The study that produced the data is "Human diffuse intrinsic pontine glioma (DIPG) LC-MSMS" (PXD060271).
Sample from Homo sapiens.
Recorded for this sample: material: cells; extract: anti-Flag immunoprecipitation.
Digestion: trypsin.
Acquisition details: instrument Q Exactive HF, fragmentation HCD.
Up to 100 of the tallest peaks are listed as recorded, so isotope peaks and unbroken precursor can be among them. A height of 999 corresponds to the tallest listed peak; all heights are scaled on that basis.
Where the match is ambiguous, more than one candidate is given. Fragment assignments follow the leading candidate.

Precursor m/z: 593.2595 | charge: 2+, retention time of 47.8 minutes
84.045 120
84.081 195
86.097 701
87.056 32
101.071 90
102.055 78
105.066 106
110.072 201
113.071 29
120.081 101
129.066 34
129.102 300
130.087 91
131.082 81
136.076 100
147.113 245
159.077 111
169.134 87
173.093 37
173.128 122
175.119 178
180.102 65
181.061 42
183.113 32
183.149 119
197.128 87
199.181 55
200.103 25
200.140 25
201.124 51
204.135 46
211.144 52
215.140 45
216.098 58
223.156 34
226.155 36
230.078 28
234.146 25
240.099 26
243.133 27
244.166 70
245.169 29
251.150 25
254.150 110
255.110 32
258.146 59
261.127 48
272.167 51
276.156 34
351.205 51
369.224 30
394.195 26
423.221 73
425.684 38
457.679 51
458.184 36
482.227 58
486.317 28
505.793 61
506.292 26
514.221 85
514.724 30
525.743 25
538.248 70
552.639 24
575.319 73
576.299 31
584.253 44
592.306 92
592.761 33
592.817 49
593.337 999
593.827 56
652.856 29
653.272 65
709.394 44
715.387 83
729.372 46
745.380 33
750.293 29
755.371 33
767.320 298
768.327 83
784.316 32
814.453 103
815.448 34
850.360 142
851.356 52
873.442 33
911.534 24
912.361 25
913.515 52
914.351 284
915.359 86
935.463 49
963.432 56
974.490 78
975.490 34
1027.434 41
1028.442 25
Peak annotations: 86.097 is Imm-L/I, 129.102 is y1-H2O, 767.320 is y6, 914.351 is y7, 147.113 is y1, 84.081 is Imm-K-NH3, 84.045 is Imm-E-H2O, 159.077 is b2, 254.150 is b3-H2O, 120.081 is Imm-F, 130.087 is y1-NH3, 915.359 is y7 iso1, 514.221 is y8++, 768.327 is y6 iso1, 131.082 is a2, 102.055 is Imm-E, 423.221 is y3, 244.166 is a3, 538.248 is y4, 653.272 is y5, 258.146 is y2-H2O, 963.432 is y8-CH4SO, 457.679 is y7++, 584.253 is precursor-H2O++, 1027.434 is y8, 425.684 is y7-CH4SO++, 458.184 is y7++ iso1, 276.156 is y2, 87.056 is Imm-N, 514.724 is y8++ iso1, 750.293 is y6-NH3, 245.169 is a3 iso1, 1028.442 is y8 iso1
Top hit: ASLM[+15.9949]NDDFEK
Reliability: near certain, 99%
Not ruled out: none close
PTMs: oxidation on M4
Formula: C49H76N12O20S
Calculated mass: 1184.5020 Da
Precursor error: +2.1 ppm
Share of listed intensity explained: 45%
Bond coverage: 8 of 9
Taxon: Homo sapiens